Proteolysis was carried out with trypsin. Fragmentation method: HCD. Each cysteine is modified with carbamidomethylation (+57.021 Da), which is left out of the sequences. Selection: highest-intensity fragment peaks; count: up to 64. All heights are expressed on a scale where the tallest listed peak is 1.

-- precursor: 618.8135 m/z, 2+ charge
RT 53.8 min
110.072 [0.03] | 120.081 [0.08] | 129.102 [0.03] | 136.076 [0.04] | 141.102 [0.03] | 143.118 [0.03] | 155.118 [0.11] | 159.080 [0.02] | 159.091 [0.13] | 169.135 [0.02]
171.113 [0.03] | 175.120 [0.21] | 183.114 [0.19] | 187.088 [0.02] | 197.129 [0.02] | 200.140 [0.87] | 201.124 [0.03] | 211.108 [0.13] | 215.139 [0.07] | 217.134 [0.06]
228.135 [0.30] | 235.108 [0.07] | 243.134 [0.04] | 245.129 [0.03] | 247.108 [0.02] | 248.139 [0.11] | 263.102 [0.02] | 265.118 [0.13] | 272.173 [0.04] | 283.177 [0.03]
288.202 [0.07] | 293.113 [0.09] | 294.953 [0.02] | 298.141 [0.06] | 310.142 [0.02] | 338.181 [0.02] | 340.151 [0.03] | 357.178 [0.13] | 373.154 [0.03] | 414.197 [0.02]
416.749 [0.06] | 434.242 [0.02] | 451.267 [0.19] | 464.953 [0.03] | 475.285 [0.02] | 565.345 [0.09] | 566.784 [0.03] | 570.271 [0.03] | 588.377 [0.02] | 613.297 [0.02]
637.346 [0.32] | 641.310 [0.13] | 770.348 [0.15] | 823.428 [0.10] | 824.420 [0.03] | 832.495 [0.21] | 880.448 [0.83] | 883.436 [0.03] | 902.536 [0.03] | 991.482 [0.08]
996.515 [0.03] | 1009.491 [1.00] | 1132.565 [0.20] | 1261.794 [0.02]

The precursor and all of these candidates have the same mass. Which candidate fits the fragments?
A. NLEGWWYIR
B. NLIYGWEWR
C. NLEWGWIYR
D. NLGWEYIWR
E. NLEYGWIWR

A, which is NLEGWWYIR. In terms of matched b and y ions, the counts are 10 for A, 3 for B, 8 for C, 4 for D and 5 for E.

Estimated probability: 99%
Ion assignments:
1009.49: y7
200.14: a2
880.45: y6
637.35: y4
228.14: b2
175.12: y1
451.27: y3
211.11: b2-NH3
159.09: Imm-W
357.18: b3
823.43: y5
991.48: y7-H2O
215.14: int(LE-CO)
288.20: y2
136.08: Imm-Y
243.13: int(LE)
340.15: b3-NH3
373.15: int(EGW)
414.20: b4
434.24: y3-NH3